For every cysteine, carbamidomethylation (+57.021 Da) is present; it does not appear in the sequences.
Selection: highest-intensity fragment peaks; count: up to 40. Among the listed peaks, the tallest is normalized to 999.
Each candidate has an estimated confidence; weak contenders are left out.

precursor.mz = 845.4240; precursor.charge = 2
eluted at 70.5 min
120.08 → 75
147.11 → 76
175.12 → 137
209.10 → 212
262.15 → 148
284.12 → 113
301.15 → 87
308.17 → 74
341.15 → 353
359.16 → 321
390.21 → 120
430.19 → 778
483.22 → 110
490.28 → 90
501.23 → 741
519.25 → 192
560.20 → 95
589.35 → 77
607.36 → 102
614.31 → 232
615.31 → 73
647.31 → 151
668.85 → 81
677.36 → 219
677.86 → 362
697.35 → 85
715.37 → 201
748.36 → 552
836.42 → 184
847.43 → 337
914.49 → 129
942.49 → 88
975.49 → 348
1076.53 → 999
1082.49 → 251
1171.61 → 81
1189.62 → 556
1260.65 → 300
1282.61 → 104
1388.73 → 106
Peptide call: [Acetyl]-SATGAALTQVTQEQSR
Confidence: high, 99%
Molecular formula: C68H116N22O28; Theoretical neutral mass: 1688.8329 Da; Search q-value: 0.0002; Organism: Pristionchus pacificus; Observed mass: 1688.833 Da; Order not fixed by the main ion series: S1-T3
Labelled peaks: {"175.12": "y1+", "262.15": "y2+", "390.21": "y3+", "519.25": "y4+", "647.31": "y5+", "748.36": "y6+", "847.43": "y7+", "975.49": "y8+", "1076.53": "y9+", "1189.62": "y10+", "1260.65": "y11+", "1388.73": "y13+", "359.16": "b4+", "430.19": "b5+", "501.23": "b6+", "614.31": "b7+", "715.37": "b8+", "942.49": "b10+", "1171.61": "b12+", "284.12": "b3-H2O+", "341.15": "b4-H2O+", "483.22": "b6-H2O+", "697.35": "b8-H2O+", "914.49": "a10+", "836.42": "precursor-H2O++", "301.15": "ATGA internal"}

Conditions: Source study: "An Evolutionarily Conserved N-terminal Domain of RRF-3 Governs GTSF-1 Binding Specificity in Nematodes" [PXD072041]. The study covers Caenorhabditis briggsae and Pristionchus pacificus. The sample: material: whole animals (gravid adults); genotype: wild type; treatment: IgG control (rabbit IgG); time: adult; extract: immunoprecipitation. The peptides come from proteins digested with trypsin. Fragment spectra were generated by HCD and measured on Q Exactive Plus.